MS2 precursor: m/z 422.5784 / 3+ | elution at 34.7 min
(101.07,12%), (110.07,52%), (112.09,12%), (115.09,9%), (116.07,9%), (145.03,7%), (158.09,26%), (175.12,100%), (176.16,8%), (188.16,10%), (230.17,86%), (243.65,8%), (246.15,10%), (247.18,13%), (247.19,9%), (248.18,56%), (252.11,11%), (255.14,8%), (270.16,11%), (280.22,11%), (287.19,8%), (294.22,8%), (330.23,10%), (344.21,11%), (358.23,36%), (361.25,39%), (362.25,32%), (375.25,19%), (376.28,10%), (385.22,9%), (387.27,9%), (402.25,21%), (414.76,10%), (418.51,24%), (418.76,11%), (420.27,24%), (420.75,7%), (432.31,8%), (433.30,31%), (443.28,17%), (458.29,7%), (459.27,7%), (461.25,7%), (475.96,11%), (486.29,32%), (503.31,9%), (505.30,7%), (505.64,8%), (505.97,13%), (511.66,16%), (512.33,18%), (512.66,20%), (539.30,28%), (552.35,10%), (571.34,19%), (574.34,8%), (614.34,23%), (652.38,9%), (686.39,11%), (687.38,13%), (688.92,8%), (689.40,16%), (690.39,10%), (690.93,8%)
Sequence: (+229.16)-GAQQIHNIR, probability 99%
Mods: a TMT 6/10/11-plex tag on the N-terminus
Chemical formula: C51[13C]4H93N18[15N]O15
Precursor error: -5.5 ppm
Explained intensity: 43%
Cleavages seen: 7 of 8
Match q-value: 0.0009
Organism: Mus musculus
Neutral mass: 1264.713 Da
Residues the ladder does not order: N7-I8
Fragment ions:
y1: 175.12
tag ion: 230.17
immonium H: 110.07
b2: 358.23
b3: 486.29
y4: 539.30
y1-NH3: 158.09
b4: 614.34
y3: 402.25
immonium Q: 101.07
immonium R-NH3: 112.09
y4²⁺: 270.16
a2: 330.23
y3-NH3: 385.22
y5: 652.38
b1: 287.19
a3: 458.29

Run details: Derived from Mus musculus. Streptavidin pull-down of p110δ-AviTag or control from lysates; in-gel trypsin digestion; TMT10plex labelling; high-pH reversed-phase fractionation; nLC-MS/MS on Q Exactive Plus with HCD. Conditions of this sample: material: CD4+ T cell blasts; extract: streptavidin affinity purification; mixed: p110δ-AviTag vs control pull-down, unstimulated vs TCR-stimulated. Enzymatic digestion was performed using trypsin. Instrument and fragmentation method: Q Exactive Plus, HCD.